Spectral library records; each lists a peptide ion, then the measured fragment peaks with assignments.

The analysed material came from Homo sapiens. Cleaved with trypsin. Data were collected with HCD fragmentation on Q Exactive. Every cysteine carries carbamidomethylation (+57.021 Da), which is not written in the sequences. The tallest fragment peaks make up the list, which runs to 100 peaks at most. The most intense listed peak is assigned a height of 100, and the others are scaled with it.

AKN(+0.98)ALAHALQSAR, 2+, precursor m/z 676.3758
102.055 (3)
107.392 (3)
110.071 (11) <immonium H>
120.081 (23)
128.065 (4)
129.102 (99)
130.086 (3)
133.043 (3)
136.076 (27)
141.066 (4) <int. SA-H2O>
147.113 (4)
155.118 (4)
159.077 (4) <int. SA>
175.119 (15) <y1>
183.113 (4) <b2-NH3>
185.128 (4) <int. AL>
187.071 (5) <int. N(+0.98)A>
200.139 (32) <b2>
209.103 (5) <int. AH>
213.051 (3)
215.139 (7)
218.150 (3)
243.134 (4)
246.156 (3) <y2>
255.134 (4)
265.118 (3)
272.124 (5)
272.173 (7)
283.144 (29)
297.156 (4) <b3-H2O>
300.155 (12) <int. N(+0.98)AL>
303.885 (4)
307.143 (6)
311.139 (5)
315.166 (15) <b3>
333.188 (10) <y3>
343.161 (7)
343.197 (3)
371.191 (7) <int. N(+0.98)ALA>
386.203 (12) <b4>
391.717 (23) <y7^2>
427.235 (16) <y8^2>
428.250 (5) <int. KN(+0.98)AL>
438.183 (6)
453.282 (3)
456.244 (5)
461.246 (12) <y4>
471.292 (4) <a5>
480.256 (3)
483.778 (11) <y9^2>
499.286 (10) <b5>
508.251 (7)
519.296 (43) <y10^2>
524.319 (2)
536.285 (4)
542.330 (2) <a6>
567.226 (3)
567.805 (4) <y11-H2O^2>
568.296 (7) <y11-NH3^2>
570.324 (7) <b6>
574.330 (27) <y5>
576.809 (98) <y11^2>
579.287 (6)
631.852 (3) <y12-H2O^2>
640.856 (22) <y12^2>
645.367 (57) <y6>
650.344 (3)
658.365 (4)
660.857 (2)
667.369 (13) <parent-H2O^2>
679.389 (3) <a7>
682.254 (4)
692.370 (10)
707.382 (10) <b7>
724.482 (4)
753.292 (4)
765.400 (5) <y7-NH3>
778.421 (5) <b8>
782.425 (94) <y7>
791.364 (3)
820.444 (3)
836.435 (3) <y8-NH3>
852.402 (8)
853.463 (87) <y8>
891.504 (4) <b9>
911.357 (10)
923.438 (9)
966.546 (62) <y9>
1019.566 (3) <b10>
1022.391 (6)
1037.582 (40) <y10>
1040.400 (10)
1076.493 (3)
1106.600 (3) <b11>
1109.505 (14)
1134.599 (5) <y11-H2O>
1135.587 (7) <y11-NH3>
1152.610 (100) <y11>
1177.629 (2) <b12>
1238.548 (3)
Confidence: near certain, 99%

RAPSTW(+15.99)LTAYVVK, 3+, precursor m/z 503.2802
101.071 (2)
102.055 (3)
104.053 (16)
110.071 (15)
120.081 (11)
129.102 (25) <y1-H2O>
130.065 (9)
130.086 (8) <y1-NH3>
132.044 (2)
132.080 (3)
136.075 (17) <immonium Y>
145.097 (3)
147.113 (14) <y1>
157.076 (3)
158.060 (12)
158.092 (3)
159.091 (7) <immonium W>
171.149 (6)
173.092 (4)
175.086 (100)
175.119 (18)
185.165 (10)
197.128 (2)
199.180 (3)
201.123 (4)
211.119 (2) <b2-NH3>
213.159 (3)
215.139 (2)
216.113 (3)
227.175 (3)
228.146 (6) <b2>
228.170 (3) <y2-H2O>
229.118 (3)
235.107 (6)
235.119 (3)
235.143 (4)
239.131 (3)
244.107 (2)
246.181 (16) <y2>
247.645 (2)
263.139 (5)
268.165 (4)
274.187 (10)
287.135 (3)
288.170 (6)
299.061 (3)
303.886 (2)
304.162 (3)
326.172 (4)
334.175 (6) <int. AYV>
336.155 (16) <int. TAY>
345.250 (7) <y3>
349.174 (10) <b6-H2O^2>
367.208 (4)
372.706 (2)
384.234 (2) <a4>
390.146 (3)
394.219 (6) <b4-H2O>
407.228 (4)
412.230 (7) <b4>
417.212 (3) <int. TW(+15.99)L>
417.244 (4)
421.243 (3)
435.227 (11)
448.251 (2)
449.239 (3) <int. LTAY>
465.255 (3)
469.250 (11)
477.256 (3)
477.761 (4)
485.282 (14) <a5>
489.276 (7) <y8-H2O^2>
495.266 (68) <b5-H2O>
506.238 (14)
507.794 (4)
508.308 (10) <y4>
513.277 (37) <b5>
517.301 (2)
530.297 (3)
534.290 (3)
548.306 (3)
579.349 (14) <y5>
602.359 (5)
617.269 (4)
618.356 (2)
635.280 (31)
659.315 (10)
671.323 (5)
680.396 (44) <y6>
687.356 (15) <a6>
715.350 (43) <b6>
734.349 (10)
772.410 (5)
773.407 (7)
775.467 (4) <y7-H2O>
792.432 (12)
793.484 (23) <y7>
800.440 (4) <a7>
809.423 (5)
828.433 (4) <b7>
Confidence: very likely, 90%

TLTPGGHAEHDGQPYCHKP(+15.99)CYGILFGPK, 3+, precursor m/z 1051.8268
101.268 (2)
110.071 (8) <immonium H>
112.941 (4)
117.840 (3)
129.102 (12) <y1-H2O>
187.144 (31) <a2>
215.139 (39) <b2>
244.165 (9) <y2>
266.161 (9)
301.186 (14) <y3>
303.882 (13)
316.186 (12) <b3>
448.255 (15) <y4>
549.240 (4) <int. PGGHAE>
561.338 (4) <y5>
646.329 (3) <b7-H2O>
651.292 (3) <b13^2>
663.368 (3)
664.334 (3) <b7>
686.303 (11) <int. PYCHK>
731.314 (3)
731.443 (3) <y7>
743.390 (9)
754.407 (3)
755.859 (4)
758.313 (3)
801.325 (10)
836.355 (44)
840.733 (3)
859.732 (3)
864.414 (4) <b9>
871.386 (3)
873.442 (24)
878.747 (4)
884.878 (3)
886.878 (11)
894.509 (4) <y8>
905.100 (3)
905.423 (3)
911.096 (93)
915.901 (3)
917.944 (3)
927.430 (3)
927.754 (11)
929.894 (7) <b17^2>
938.775 (8)
940.759 (15)
944.777 (27)
946.503 (4)
946.764 (9) <y25^3>
961.432 (3)
963.526 (14)
965.982 (17)
984.938 (9) <b18-H2O^2>
986.399 (15)
993.945 (37) <b18^2>
1001.477 (8) <b10>
1010.153 (23)
1015.828 (3)
1016.158 (94)
1019.487 (4) <y17^2>
1023.494 (7)
1032.481 (11)
1033.007 (3)
1033.467 (13)
1045.814 (13) <parent-H2O^3>
1060.579 (100)
1081.023 (4)
1081.522 (8)
1092.027 (7)
1094.574 (4)
1116.503 (14) <b11>
1122.041 (3)
1122.547 (8)
1123.461 (2)
1123.588 (3)
1139.020 (3)
1151.581 (3)
1156.546 (9)
1167.588 (7) <y10>
1188.672 (10)
1192.070 (14)
1244.552 (3)
1283.584 (3) <b13-H2O>
1301.583 (15) <b13>
1317.619 (7)
1325.703 (4)
1357.637 (7)
1366.144 (39)
1373.644 (3)
1402.651 (10)
1410.647 (3) <y25-H2O^2>
1411.136 (9) <y25-NH3^2>
1416.667 (4)
1417.171 (14)
1485.758 (3)
1561.700 (3) <b15>
1644.723 (8)
1671.694 (3)
1745.878 (4)
Confidence: very likely, 90%

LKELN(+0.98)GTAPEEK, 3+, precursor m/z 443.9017
101.071 (2)
102.055 (6) <immonium E>
110.071 (5)
120.081 (5)
129.066 (3)
129.102 (60) <y1-H2O>
130.086 (8) <y1-NH3>
131.118 (2)
136.075 (4)
141.065 (2)
141.102 (2)
143.117 (2)
145.061 (3)
145.097 (6) <int. TA-CO>
147.113 (13) <y1>
157.133 (4)
158.092 (3)
167.081 (2)
171.149 (3)
173.092 (4) <int. TA>
175.119 (7)
185.128 (2)
197.129 (5)
197.165 (2)
199.108 (6) <int. PE-CO>
199.144 (3)
199.180 (3)
201.123 (2)
215.139 (8) <int. EL-CO>
225.124 (3) <int. EL-H2O>
227.102 (15) <int. PE>
228.097 (2)
228.662 (2)
240.134 (10)
242.186 (8) <b2>
243.133 (3) <int. EL>
251.629 (35) <y4^2>
256.092 (4) <int. N(+0.98)GT-H2O>
258.145 (23) <y2-H2O>
259.092 (2) <int. EE>
262.151 (5)
272.172 (4)
274.103 (2) <int. N(+0.98)GT>
276.155 (26) <y2>
277.171 (2)
285.168 (2)
286.139 (3) <int. LN(+0.98)G>
287.148 (3) <y5^2>
327.129 (3)
353.218 (3) <b3-H2O>
356.145 (17) <int. PEE>
356.206 (5)
357.177 (2) <y7-H2O^2>
370.203 (3) <b7-H2O^2>
371.228 (9) <b3>
374.156 (5)
382.718 (8)
387.187 (13) <y3-H2O>
391.723 (10)
399.223 (5)
405.197 (7) <y3>
415.181 (3) <y8-NH3^2>
423.223 (2)
427.182 (2) <int. APEE>
466.228 (3)
468.245 (3)
480.210 (2)
484.241 (4) <y4-H2O>
484.312 (3) <b4>
486.255 (6) <int. KELN(+0.98)>
502.250 (100) <y4>
519.252 (2)
543.276 (4)
555.277 (3) <y5-H2O>
571.276 (3)
573.287 (18) <y5>
597.324 (3)
598.323 (6)
599.335 (3) <b5>
599.800 (4) <y11-H2O^2>
608.806 (2) <y11^2>
626.313 (7)
644.322 (6)
646.352 (6)
656.364 (4) <b6>
674.333 (7) <y6>
679.339 (2)
697.350 (4)
702.376 (3)
713.342 (3) <y7-H2O>
715.363 (4)
731.355 (6) <y7>
739.396 (10) <b7-H2O>
757.409 (5) <b7>
772.388 (2)
803.371 (3)
810.436 (2) <b8-H2O>
828.372 (8) <y8-H2O>
846.385 (4) <y8>
941.458 (3) <y9-H2O>
Confidence: near certain, 99%